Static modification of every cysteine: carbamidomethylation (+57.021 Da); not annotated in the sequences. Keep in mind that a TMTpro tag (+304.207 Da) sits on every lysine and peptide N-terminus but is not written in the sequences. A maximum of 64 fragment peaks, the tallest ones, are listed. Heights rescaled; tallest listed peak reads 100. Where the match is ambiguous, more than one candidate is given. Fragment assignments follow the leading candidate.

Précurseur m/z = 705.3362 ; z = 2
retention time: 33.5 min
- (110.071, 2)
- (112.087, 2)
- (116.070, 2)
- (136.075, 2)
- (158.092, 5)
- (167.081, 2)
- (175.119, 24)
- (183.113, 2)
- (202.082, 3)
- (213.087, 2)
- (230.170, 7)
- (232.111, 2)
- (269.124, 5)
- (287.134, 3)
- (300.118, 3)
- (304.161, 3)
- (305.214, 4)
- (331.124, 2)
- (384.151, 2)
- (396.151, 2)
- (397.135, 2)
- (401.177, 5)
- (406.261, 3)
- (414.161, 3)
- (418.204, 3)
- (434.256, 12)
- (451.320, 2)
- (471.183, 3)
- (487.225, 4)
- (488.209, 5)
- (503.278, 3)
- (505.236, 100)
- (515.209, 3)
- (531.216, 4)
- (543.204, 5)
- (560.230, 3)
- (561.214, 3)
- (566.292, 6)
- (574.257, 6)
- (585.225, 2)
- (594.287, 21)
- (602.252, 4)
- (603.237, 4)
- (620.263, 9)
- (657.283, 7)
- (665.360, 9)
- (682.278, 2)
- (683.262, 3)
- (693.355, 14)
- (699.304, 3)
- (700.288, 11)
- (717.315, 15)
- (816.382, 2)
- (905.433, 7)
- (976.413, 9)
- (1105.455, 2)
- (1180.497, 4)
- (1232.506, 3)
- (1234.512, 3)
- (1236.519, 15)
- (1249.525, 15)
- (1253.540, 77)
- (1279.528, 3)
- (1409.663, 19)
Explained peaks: 175.119 -> y(1) +R, 304.161 -> y(2) +E, 418.204 -> y(3) +N, 505.236 -> y(4) +S, 620.263 -> y(5) +N[Deamidated], 717.315 -> y(6) +P, 816.382 -> y(7) +V, 976.413 -> y(8) +C, 434.256 -> b(1) +E, 594.287 -> b(2) +C, 693.355 -> b(3) +V, 905.433 -> b(5) +PN[Deamidated], 158.092 -> y(1)-NH3, 287.134 -> y(2)-NH3, 401.177 -> y(3)-NH3, 487.225 -> y(4)-H2O, 488.209 -> y(4)-NH3, 602.252 -> y(5)-H2O, 603.237 -> y(5)-NH3, 699.304 -> y(6)-H2O, 700.288 -> y(6)-NH3, 406.261 -> a(1), 566.292 -> a(2), 665.360 -> a(3), 1409.663 -> precursor, 202.082 -> int(SN), 213.087 -> int(PN[Deamidated]), 300.118 -> int(PN[Deamidated]S), 331.124 -> int(SNE), 414.161 -> int(PN[Deamidated]SN), 543.204 -> int(PN[Deamidated]SNE), 112.087 -> imm(R-NH3), 305.214 -> cleaved tag
Leading candidate: ECVPN[Deamidated]SNER (99%)
Modifications: deamidation on N5
Monoisotopic mass: 1408.6577 Da
Error: +0.1 ppm
Explained intensity: 63%
Bonds covered: 8 of 8
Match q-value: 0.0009
Source protein: Serotransferrin (TF, Q29443)
Location: 531-539
Order taken from the database: none

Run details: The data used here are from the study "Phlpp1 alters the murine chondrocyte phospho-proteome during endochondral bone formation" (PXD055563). The origin of the sample is Mus musculus. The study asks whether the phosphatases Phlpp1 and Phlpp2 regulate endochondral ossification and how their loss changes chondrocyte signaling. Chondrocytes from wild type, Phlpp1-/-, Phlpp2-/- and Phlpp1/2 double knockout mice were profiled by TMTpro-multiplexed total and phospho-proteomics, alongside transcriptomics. The sample: material: chondrocytes; extract: total protein (unenriched); fraction: 05. The protease used was trypsin. Which instrument? Orbitrap Fusion Lumos.